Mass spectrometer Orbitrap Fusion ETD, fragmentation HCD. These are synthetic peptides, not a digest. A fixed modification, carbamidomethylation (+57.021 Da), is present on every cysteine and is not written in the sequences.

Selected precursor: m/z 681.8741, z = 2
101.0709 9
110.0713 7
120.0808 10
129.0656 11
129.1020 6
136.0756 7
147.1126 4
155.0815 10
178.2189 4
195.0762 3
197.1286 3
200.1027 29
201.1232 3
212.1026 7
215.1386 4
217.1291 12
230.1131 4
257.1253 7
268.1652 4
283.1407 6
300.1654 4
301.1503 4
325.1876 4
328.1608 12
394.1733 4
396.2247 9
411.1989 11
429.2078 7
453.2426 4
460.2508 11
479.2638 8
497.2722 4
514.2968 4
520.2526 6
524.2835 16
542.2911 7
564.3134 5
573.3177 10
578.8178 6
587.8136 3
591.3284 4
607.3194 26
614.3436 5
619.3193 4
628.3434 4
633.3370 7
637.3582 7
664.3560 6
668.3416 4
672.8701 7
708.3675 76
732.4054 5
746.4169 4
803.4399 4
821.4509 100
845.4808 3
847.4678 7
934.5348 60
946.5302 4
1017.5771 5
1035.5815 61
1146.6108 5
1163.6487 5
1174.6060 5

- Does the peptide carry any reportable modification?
  No modification to report.

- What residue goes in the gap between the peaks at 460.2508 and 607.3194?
  The match is phenylalanine (F): gap 147.0686, residue mass 147.0684.

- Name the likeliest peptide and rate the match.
  AGAQTLLTFRDVA
Reliability: very high, 99%

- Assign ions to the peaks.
  101.0709 (a(2)), 120.0808 (F immonium), 129.0656 (b(2)), 197.1286 (int TL-18), 200.1027 (b(3)), 212.1026 (int QT-18), 215.1386 (int TL), 230.1131 (int QT), 257.1253 (int GAQ), 283.1407 (int AQT-18), 300.1654 (a(4)), 301.1503 (int AQT), 328.1608 (b(4)), 411.1989 (b(5)-18), 429.2078 (b(5)), 460.2508 (y(4)), 514.2968 (a(6)), 520.2526 (int TFRD), 524.2835 (b(6)-18), 542.2911 (b(6)), 573.3177 (y(10)-18(2+)), 587.8136 (b(11)(2+)), 607.3194 (y(5)), 628.3434 (b(12)-18(2+)), 672.8701 (precursor-18(2+)), 708.3675 (y(6)), 803.4399 (y(7)-18), 821.4509 (y(7)), 934.5348 (y(8)), 1017.5771 (y(9)-18), 1035.5815 (y(9)), 1146.6108 (y(10)-17), 1163.6487 (y(10))

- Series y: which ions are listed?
  y4, y5, y6, y7, y8, y9 and y10.